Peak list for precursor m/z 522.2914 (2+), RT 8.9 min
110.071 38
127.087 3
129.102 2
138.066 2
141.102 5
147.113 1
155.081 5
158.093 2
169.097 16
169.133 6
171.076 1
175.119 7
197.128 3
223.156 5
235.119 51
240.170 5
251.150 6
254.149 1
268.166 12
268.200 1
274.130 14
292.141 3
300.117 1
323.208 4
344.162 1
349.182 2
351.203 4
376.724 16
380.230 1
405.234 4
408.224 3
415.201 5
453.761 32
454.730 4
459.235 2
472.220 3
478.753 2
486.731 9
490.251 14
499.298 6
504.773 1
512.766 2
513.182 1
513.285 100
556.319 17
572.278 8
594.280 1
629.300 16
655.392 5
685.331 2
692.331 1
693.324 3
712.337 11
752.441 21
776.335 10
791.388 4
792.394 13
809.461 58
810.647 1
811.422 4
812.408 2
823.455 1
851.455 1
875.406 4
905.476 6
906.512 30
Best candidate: HPGPVGPAGVR
ID confidence: 99%
Theoretical neutral mass: 1042.5672 Da
Precursor mass error: +1.0 ppm
Bonds covered: 7 of 10
Protein: Collagen alpha-2(I) chain (Col1a2, P02466)
Location: 1076-1086
Measured neutral mass: 1042.568 Da
Specificity: one end was not made by the enzyme
Order not shown by the fragments: P7-V10
Labelled peaks:
mz,ion
175.119,y1
499.298,y5
556.319,y6
655.392,y7
752.441,y8
376.724,y8^2
809.461,y9
405.234,y9^2
906.512,y10
453.761,y10^2
235.119,b2
292.141,b3
158.093,y1-17
274.130,b3-18
851.455,b10-18
513.285,precursor-18^2
127.087,int. PG-28
141.102,int. PA-28
155.081,int. PG
169.097,int. PA
169.133,int. PV-28
197.128,int. PV
254.149,int. GPV
351.203,int. PGPV
408.224,int. PGPVG
110.071,Imm-H

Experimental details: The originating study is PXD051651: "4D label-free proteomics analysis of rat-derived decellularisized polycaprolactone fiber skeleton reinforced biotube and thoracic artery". Organism: Rattus norvegicus. Sample conditions: material: decellularized polycaprolactone fiber reinforced biotube. Protease for the digest: trypsin. Instrument and fragmentation method: Orbitrap Fusion, HCD.